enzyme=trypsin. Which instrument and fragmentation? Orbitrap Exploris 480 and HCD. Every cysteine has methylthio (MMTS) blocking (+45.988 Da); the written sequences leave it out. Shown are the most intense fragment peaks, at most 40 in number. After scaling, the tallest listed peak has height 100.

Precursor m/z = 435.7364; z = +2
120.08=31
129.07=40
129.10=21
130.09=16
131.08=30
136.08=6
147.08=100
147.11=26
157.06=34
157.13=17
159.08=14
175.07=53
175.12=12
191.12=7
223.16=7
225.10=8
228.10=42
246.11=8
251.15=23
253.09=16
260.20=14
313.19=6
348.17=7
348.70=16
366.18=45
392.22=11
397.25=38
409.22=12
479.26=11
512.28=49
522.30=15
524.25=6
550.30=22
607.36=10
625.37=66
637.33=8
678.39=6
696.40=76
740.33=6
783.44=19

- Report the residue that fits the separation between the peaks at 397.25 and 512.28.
  Spacing 115.03 -> aspartate (D), residue mass 115.03.

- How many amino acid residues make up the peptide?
  Residue count: 8.

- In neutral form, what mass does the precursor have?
  A neutral mass of 869.458 Da follows from (m/z − 1.00728) × 2.

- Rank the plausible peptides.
  SSALDHLK (0.99)

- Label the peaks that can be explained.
  147.08 a2, 696.40 y6, 625.37 y5, 175.07 b2, 512.28 y4, 366.18 int LDH, 228.10 b3-H2O, 397.25 y3, 157.06 b2-H2O, 131.08 int SA-CO, 147.11 y1, 251.15 int HL, 129.10 y1-H2O, 783.44 y7, 253.09 int DH, 130.09 y1-NH3, 348.70 y6^2, 159.08 int SA, 260.20 y2, 479.26 int LDHL, 392.22 y7^2, 607.36 y5-H2O, 225.10 int DH-CO, 246.11 b3, 223.16 int HL-CO, 313.19 y5^2, 678.39 y6-H2O

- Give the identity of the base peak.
  It is a2 at m/z 147.08: the first 2 residues (SS), charge 1+, minus CO.

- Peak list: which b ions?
  b2 and b3.

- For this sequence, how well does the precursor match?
  Error in ppm: -2.8 (calculated m/z 435.7376).

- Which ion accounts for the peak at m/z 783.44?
  m/z 783.44 represents y7, namely the last 7 residues (SALDHLK), charge 1+.